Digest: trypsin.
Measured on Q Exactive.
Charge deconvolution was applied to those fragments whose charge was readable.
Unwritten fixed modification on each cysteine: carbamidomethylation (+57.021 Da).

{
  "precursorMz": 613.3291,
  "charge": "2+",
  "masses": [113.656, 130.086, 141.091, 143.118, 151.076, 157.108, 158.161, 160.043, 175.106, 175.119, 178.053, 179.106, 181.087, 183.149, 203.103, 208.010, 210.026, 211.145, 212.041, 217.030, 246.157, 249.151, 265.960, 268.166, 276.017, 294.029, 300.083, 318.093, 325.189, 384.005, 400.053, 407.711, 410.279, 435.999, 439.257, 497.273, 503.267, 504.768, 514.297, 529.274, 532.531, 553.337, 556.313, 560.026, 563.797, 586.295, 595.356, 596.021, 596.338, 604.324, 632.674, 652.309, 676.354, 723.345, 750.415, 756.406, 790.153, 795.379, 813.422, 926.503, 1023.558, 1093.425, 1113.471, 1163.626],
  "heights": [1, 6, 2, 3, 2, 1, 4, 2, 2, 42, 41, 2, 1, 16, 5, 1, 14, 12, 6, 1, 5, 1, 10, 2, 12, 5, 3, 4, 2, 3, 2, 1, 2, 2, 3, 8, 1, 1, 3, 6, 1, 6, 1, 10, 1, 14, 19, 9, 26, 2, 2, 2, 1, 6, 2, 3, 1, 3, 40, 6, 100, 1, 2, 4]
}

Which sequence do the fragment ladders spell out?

Precursor m/z 613.3291, charge 2+, neutral mass 1224.644 Da.

y ions read from the C-terminal end; the starting point is water plus a proton (19.018):
y1 175.119: +156.101 = R
y2 246.157: +71.038 = A
y ion 529.274: +283.117 = maybe P + W; order not shown
y ion 586.295: +57.021 = G
y ion 756.406: +170.111 = maybe A + V, or G + L/I; order not shown
y ion 813.422: +57.016 = G
y ion 926.503: +113.081 = L/I
y ion 1023.558: +97.055 = P
The gap from the last y ion to the whole peptide (MH+) is 202.09, which corresponds to maybe A + M, or T + T; order not shown

Together the steps give {202.09}PLG{170.111}G{283.117}AR, with each open stretch written as its mass. Mass does not tell L from I, so L stands for either.

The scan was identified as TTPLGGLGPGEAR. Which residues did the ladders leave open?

202.09: TT, 202.095 by calculation
170.111: GL, 170.106 by calculation
283.117: PGE, 283.117 by calculation
Peptide mass: 1224.646 Da (calculated).

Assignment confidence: almost certain, 99%
Ions assigned:
157.108	y1-H2O
175.106	a2
175.119	y1
183.149	internal PL-CO
203.103	b2
211.145	internal PL
246.157	y2
268.166	internal PLG
325.189	internal PLGG
529.274	y5
586.295	y6
604.324	precursor-H2O²⁺
756.406	y8
813.422	y9
926.503	y10
1023.558	y11